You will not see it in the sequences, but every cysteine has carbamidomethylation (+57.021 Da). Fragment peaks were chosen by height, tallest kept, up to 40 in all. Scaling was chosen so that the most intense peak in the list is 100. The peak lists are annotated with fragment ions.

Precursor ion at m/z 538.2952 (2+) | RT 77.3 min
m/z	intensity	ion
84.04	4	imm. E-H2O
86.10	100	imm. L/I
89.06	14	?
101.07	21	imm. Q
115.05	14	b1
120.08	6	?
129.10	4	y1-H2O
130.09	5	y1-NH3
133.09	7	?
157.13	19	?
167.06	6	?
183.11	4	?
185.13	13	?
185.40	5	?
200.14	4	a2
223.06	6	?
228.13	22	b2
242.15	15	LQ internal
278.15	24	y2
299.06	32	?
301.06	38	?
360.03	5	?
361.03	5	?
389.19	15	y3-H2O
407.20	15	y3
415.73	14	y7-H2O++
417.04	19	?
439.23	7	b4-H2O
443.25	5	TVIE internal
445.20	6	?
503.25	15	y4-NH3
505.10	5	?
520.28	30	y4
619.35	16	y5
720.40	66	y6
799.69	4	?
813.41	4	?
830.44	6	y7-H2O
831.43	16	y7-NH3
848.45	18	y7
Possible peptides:
1) [Carbamyl]-ALQTVIEMK	0.99
Modifications: carbamylation on the N-terminus
Error: +1.4 ppm
Bonds covered: 7 of 8
Neutral mass: 1074.576 Da
Order taken from the database: M8-K9

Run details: The origin of the sample is Homo sapiens. Peptides were generated by digestion with trypsin. MS/MS fragmentation: HCD.